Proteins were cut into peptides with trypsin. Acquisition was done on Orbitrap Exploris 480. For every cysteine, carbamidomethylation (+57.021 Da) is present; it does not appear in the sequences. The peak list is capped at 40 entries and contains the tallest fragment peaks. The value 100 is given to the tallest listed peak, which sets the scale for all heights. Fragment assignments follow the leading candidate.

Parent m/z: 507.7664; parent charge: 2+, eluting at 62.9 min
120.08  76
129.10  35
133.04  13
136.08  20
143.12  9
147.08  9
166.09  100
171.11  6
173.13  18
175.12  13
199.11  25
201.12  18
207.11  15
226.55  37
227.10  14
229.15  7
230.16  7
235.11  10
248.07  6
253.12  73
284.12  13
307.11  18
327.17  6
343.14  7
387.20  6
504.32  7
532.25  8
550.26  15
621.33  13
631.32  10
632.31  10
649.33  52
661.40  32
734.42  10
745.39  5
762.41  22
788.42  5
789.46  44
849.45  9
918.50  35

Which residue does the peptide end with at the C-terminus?
F, phenylalanine.

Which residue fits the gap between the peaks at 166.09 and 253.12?
The residue mass of serine (S) is 87.03, which matches the gap of 87.03.

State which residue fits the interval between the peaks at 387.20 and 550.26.
The step is 163.06; tyrosine (Y) has residue mass 163.06 and matches it.

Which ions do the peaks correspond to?
immonium F at 120.08, immonium Y at 136.08, y1+ at 166.09, int. IS-CO at 173.13, int. IS at 201.12, y2-H2O+ at 235.11, y2+ at 253.12, b4+ at 387.20, b5-H2O+ at 532.25, b5+ at 550.26, a6+ at 621.33, b6-H2O+ at 631.32, b6-NH3+ at 632.31, b6+ at 649.33, a7+ at 734.42, b7+ at 762.41, b8+ at 849.45

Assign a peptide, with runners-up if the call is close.
1. KGNSYVISF | 0.99

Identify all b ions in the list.
b4, b5, b6, b7 and b8.

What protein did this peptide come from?
Beta-glucanase/beta-glucan synthetase (Ferpe_0450, H9UAP7), residues 302 to 310.

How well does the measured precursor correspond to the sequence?
Computed m/z 507.7664, giving +0.1 ppm error.